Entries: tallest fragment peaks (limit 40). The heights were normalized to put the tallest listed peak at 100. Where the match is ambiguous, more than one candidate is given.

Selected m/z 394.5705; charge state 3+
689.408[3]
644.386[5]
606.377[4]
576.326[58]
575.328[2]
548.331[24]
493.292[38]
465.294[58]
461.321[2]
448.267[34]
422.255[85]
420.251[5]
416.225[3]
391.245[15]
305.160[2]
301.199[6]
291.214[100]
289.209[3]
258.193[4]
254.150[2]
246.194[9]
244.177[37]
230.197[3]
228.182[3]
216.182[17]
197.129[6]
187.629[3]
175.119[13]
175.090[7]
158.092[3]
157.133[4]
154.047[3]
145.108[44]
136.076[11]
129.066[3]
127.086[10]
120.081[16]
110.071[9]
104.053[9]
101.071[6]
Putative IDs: {"[+144.1021]-VFGQLAMK[+144.1021]": "99%"}
Elemental formula: C49[13C]6H92N12[15N]2O12S | Theoretical neutral mass: 1180.6882 Da | Precursor mass error: +1.3 ppm | Cleavages seen: 7 of 7 | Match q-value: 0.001 | Taxon: Mus musculus
Explained peaks:
689.408[3] <b5>
644.386[5] <n/a>
606.377[4] <y4>
576.326[58] <b4>
575.328[2] <n/a>
548.331[24] <a4>
493.292[38] <y3>
465.294[58] <n/a>
461.321[2] <n/a>
448.267[34] <b3>
422.255[85] <y2>
420.251[5] <n/a>
416.225[3] <n/a>
391.245[15] <b2>
305.160[2] <n/a>
301.199[6] <n/a>
291.214[100] <y1>
289.209[3] <n/a>
258.193[4] <n/a>
254.150[2] <n/a>
246.194[9] <n/a>
244.177[37] <b1>
230.197[3] <n/a>
228.182[3] <n/a>
216.182[17] <a1>
197.129[6] <n/a>
187.629[3] <n/a>
175.119[13] <n/a>
175.090[7] <n/a>
158.092[3] <n/a>
157.133[4] <n/a>
154.047[3] <n/a>
145.108[44] <intact tag>
136.076[11] <n/a>
129.066[3] <n/a>
127.086[10] <n/a>
120.081[16] <imm(F)>
110.071[9] <n/a>
104.053[9] <imm(M)>
101.071[6] <imm(Q)>

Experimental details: Species of origin: Mus musculus. Conditions of this sample: material: sperm; itraq mix: Cmtm4 knockout and wild type. The digest was prepared with trypsin. Acquired on Q Exactive.